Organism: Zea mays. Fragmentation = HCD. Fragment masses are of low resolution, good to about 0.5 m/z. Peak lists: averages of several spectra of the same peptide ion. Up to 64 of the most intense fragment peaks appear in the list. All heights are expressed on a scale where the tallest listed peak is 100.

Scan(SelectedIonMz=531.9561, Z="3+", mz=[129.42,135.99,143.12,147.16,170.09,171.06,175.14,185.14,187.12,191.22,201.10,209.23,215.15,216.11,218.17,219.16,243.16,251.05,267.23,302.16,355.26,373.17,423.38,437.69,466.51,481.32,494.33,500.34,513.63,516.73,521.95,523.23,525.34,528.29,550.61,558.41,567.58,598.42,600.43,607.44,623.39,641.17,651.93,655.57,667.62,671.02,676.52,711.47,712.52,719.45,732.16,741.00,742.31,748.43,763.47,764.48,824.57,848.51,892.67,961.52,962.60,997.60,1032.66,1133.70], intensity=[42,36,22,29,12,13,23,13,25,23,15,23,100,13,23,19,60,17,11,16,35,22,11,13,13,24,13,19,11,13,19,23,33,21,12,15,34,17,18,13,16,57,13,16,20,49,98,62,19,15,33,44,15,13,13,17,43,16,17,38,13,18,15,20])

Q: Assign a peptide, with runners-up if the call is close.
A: LEAFTAHLWGLHAK
P(correct): 99%

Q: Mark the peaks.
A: 215.15 = a2, 676.52 = y12^2, 711.47 = y6, 243.16 = b2, 641.17 = y11^2, 741.00 = y13^2, 824.57 = y7, 961.52 = y8, 355.26 = y3, 567.58 = y10^2, 525.34 = y5, 147.16 = y1, 481.32 = y8^2, 218.17 = y2, 1133.70 = y10, 712.52 = y6+i, 1032.66 = y9, 962.60 = y8+i, 516.73 = y9^2

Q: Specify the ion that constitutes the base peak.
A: The ion a2 accounts for m/z 215.15: the first 2 residues (LE), charge 1+, minus CO.

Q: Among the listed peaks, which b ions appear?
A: b2.

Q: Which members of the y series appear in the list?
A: y1, y2, y3, y5, y6, y7, y8, y9, y10, y11, y12 and y13.

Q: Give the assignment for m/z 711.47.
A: mz=711.47; ion=y6; description=the last 6 residues (WGLHAK), charge 1+